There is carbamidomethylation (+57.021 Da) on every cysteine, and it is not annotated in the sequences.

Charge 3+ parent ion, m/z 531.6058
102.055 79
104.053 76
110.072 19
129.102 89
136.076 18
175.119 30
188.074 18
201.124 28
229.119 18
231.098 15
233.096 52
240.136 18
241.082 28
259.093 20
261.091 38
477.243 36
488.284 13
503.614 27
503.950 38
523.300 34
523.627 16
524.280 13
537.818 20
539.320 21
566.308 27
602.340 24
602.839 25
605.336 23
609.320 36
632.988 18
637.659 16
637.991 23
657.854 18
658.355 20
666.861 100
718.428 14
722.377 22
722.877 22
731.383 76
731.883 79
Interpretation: MEEEVEKLKGSASR (0.99)
PTMs: none; Chemical formula: C65H113N19O25S; Matched intensity: 67%; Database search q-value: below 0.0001; Observed mass: 1591.796 Da; Residues the ladder does not order: E6-K7, G10-S13
Ion assignments: 102.055 [Imm-E] | 104.053 [Imm-M] | 175.119 [y1+] | 201.124 [internal-EV-CO] | 229.119 [internal-EV] | 231.098 [internal-EE-CO] | 233.096 [a2+] | 241.082 [internal-EE-H2O] | 259.093 [internal-EE] | 261.091 [b2+] | 477.243 [y5+] | 488.284 [y9++] | 537.818 [y10++] | 602.340 [y11++] | 602.839 [y11++ isotope] | 605.336 [y6+] | 657.854 [y12-H2O++] | 658.355 [y12-H2O++ isotope] | 666.861 [y12++] | 718.428 [y7+] | 722.377 [y13-H2O++] | 722.877 [y13-H2O++ isotope] | 731.383 [y13++] | 731.883 [y13++ isotope]

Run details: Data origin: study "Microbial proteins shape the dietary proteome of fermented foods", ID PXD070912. Sample details: material: tempeh; extract: SDS lysate, S-Trap tryptic peptides. The proteins had been digested by trypsin. Instrument and fragmentation method: Orbitrap Exploris 480, HCD.